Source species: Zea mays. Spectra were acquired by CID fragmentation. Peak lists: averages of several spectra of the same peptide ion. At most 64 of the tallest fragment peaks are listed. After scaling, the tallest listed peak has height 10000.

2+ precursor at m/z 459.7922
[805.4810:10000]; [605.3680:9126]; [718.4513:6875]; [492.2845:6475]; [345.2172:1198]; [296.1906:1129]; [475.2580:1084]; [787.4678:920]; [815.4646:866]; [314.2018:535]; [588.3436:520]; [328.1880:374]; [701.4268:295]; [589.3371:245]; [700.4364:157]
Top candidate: LSLLFGLR
Confidence in the match: near certain
Calculated mass: 917.5698 Da | Intensity explained: 96% | Bond coverage: 5 of 7
Ion assignments: 296.1906 -> b3-H2O+, 314.2018 -> b3+, 345.2172 -> y3+, 475.2580 -> y4-NH3+, 492.2845 -> y4+, 588.3436 -> y5-NH3+, 589.3371 -> y5-NH3+ 13C, 605.3680 -> y5+, 701.4268 -> y6-NH3+, 718.4513 -> y6+, 787.4678 -> y7-H2O+, 805.4810 -> y7+